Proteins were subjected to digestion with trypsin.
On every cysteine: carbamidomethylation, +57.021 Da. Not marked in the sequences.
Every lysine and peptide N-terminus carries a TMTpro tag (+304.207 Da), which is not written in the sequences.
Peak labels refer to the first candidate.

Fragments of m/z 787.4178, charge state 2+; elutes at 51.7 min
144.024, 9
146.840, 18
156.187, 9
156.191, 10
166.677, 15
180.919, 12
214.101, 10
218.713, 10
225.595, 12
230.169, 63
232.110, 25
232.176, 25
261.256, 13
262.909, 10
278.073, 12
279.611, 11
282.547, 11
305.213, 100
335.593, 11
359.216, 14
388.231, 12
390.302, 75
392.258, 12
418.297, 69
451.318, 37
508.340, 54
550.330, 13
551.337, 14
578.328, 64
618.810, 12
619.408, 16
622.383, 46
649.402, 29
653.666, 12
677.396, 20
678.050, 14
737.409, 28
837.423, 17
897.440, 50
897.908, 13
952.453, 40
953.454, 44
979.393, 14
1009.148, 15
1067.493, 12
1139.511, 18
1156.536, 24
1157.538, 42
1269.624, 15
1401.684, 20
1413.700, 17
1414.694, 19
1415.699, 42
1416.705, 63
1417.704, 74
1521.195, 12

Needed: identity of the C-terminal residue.
K (lysine).

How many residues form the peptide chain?
Residue count: 8.

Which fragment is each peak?
whole tag 305.213
a1 390.302
b1 418.297
y1 451.318
y2 508.340
a2 550.330
b2 578.328
y3 622.383
a3 649.402
b3 677.396
y4 737.409
b4 837.423
y5 897.440
b5 952.453
b5 M+1 953.454
y7-NH3 1139.511
y7 1156.536

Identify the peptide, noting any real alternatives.
ICVCDNGK
Estimated confidence: almost certain
Also possible: none close

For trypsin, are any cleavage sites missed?
No missed cleavages.